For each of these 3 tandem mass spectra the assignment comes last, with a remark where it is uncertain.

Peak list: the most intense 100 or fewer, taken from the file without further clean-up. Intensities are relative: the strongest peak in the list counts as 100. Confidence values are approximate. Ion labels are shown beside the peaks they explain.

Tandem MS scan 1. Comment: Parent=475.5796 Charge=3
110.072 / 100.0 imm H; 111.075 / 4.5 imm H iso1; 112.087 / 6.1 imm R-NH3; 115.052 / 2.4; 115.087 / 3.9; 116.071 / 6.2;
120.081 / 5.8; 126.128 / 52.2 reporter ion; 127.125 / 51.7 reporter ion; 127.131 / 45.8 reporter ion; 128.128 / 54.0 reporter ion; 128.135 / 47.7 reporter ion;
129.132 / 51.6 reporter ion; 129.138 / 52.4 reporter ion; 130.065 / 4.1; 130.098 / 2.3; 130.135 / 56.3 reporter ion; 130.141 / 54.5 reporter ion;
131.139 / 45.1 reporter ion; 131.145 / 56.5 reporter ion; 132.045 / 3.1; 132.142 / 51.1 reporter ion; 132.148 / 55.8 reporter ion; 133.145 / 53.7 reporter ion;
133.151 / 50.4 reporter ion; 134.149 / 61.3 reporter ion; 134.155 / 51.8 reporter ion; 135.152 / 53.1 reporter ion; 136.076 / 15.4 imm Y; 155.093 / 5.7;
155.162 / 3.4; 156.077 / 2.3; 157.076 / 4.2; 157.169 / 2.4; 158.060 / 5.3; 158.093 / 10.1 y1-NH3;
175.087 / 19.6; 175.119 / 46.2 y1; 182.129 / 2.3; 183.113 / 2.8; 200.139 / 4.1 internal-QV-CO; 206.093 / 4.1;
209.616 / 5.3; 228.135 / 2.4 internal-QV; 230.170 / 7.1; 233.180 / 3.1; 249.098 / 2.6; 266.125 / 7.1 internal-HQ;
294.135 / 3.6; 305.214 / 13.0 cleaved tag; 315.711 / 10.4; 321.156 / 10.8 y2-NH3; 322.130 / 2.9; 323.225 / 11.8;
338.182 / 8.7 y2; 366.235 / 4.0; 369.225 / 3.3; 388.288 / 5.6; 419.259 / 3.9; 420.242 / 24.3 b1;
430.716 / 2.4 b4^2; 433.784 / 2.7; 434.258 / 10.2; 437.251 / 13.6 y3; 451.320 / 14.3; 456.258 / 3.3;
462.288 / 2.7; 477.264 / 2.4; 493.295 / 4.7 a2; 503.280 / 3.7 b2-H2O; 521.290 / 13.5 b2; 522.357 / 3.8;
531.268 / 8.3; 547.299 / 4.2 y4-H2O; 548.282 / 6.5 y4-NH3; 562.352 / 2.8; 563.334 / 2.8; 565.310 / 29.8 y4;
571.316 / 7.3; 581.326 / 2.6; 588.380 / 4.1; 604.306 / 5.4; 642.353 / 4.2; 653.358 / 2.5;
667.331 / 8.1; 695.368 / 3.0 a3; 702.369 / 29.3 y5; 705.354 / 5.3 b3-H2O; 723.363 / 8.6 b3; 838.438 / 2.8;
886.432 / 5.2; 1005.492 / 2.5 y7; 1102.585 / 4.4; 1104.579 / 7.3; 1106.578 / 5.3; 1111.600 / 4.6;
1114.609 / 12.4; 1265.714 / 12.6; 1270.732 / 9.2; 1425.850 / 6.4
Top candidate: (tmtpro)-DTW(ox)HQVYR
Conf.: 90%
Could also be: none found
PTMs: a TMTpro tag on the N-terminus and oxidation on W3
Molecular formula: C58[13C]7H94N16[15N]2O18
Monoisotopic mass: 1423.7169 Da
Cleavages seen: 7 of 7
Protein's organism: Homo sapiens
Precursor neutral mass: 1423.717 Da

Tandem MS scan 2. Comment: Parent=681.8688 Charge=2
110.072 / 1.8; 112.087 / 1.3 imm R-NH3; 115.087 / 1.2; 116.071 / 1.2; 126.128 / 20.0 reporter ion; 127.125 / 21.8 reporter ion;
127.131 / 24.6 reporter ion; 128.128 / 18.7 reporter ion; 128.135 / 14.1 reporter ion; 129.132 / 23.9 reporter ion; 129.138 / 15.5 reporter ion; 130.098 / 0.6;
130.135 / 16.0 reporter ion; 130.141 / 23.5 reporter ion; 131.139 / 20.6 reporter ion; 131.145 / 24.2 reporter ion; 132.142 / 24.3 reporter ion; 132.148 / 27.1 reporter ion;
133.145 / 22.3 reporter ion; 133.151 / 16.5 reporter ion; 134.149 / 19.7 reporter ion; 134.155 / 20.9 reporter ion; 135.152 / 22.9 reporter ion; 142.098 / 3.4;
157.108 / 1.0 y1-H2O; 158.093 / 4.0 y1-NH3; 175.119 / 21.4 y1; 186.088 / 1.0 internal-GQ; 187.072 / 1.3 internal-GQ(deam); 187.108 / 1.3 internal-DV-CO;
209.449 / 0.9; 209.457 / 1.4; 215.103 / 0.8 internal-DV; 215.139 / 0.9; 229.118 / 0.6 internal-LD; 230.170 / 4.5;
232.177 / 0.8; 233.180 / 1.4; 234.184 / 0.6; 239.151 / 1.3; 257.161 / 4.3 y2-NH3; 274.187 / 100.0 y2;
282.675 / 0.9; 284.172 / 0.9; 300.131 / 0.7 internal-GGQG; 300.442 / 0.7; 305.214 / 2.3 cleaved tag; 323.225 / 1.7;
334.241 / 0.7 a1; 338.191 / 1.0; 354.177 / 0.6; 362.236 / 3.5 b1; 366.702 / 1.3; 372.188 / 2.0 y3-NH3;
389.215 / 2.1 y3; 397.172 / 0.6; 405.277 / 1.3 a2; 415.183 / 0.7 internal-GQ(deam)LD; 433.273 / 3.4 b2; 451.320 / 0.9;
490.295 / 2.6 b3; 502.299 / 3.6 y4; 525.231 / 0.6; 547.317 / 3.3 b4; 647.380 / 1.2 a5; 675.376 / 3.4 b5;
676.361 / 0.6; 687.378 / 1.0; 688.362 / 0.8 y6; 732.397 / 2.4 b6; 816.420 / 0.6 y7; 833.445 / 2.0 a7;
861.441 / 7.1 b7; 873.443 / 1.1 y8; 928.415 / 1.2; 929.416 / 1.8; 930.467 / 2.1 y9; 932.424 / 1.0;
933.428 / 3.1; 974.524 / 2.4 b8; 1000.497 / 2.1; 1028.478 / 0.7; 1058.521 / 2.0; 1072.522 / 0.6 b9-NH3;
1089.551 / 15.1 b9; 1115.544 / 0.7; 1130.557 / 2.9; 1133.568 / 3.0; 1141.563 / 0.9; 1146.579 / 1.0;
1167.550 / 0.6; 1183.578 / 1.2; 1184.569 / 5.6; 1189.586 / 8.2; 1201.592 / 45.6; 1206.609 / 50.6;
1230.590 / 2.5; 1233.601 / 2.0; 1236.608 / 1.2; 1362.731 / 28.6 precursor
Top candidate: (tmtpro)-GAGGQGQ(deam)LDVR
Conf.: 99%
Could also be: none found
PTMs: a TMTpro tag on the N-terminus and deamidation on Q7
Molecular formula: C50[13C]7H96N16[15N]2O20
Monoisotopic mass: 1361.7224 Da
Cleavages seen: 10 of 10
Protein's organism: Homo sapiens
Precursor neutral mass: 1361.723 Da

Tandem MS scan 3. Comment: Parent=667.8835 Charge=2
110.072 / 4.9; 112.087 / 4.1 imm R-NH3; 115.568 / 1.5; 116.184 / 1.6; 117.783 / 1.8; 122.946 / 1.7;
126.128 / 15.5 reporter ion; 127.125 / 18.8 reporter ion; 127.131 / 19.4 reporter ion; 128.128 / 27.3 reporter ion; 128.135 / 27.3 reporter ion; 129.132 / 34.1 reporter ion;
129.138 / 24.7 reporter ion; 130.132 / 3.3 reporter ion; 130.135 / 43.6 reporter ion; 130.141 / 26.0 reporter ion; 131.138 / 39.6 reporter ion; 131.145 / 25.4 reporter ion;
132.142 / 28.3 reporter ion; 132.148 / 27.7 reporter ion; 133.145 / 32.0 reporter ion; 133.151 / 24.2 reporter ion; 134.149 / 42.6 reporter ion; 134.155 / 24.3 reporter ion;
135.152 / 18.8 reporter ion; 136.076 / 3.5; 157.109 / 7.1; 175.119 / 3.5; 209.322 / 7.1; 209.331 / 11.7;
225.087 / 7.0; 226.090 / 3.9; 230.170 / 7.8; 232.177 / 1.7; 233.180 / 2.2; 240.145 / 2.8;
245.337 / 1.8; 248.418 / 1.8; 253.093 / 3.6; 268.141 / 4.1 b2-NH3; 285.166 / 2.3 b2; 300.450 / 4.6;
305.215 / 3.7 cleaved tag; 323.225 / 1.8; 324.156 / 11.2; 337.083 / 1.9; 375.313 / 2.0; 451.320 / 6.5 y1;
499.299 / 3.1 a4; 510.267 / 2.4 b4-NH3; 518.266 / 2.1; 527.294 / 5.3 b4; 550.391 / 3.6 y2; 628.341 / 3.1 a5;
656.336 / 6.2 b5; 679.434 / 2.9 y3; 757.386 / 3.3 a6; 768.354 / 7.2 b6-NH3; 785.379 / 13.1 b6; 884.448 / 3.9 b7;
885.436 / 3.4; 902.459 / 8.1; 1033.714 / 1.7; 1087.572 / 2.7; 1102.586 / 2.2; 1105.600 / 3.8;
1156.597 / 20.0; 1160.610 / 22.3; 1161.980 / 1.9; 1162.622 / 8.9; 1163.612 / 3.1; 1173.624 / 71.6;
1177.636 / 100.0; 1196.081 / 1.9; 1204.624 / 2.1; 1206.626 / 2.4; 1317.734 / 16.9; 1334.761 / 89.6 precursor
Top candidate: RQLEEEVK(tmtpro)
Conf.: 75%
Could also be: none found
Precursor neutral mass: 1333.752 Da

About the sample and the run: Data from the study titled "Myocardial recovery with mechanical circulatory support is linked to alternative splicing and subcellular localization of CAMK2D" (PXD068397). Sample from Homo sapiens. Heart tissue reduced/alkylated (TCEP, chloroacetamide), SP3 Lys-C/trypsin digestion, TiO2 then Fe-NTA phosphopeptide enrichment, TMTpro labelling, high-pH reversed-phase fractionation into 12 fractions, nanoLC C18 on Q Exactive HF-X, DDA top15 HCD. enzyme=trypsin. Spectra from Q Exactive HF-X. The peak lists were processed by MaxQuant, which moves fragments of known charge to their 1+ m/z.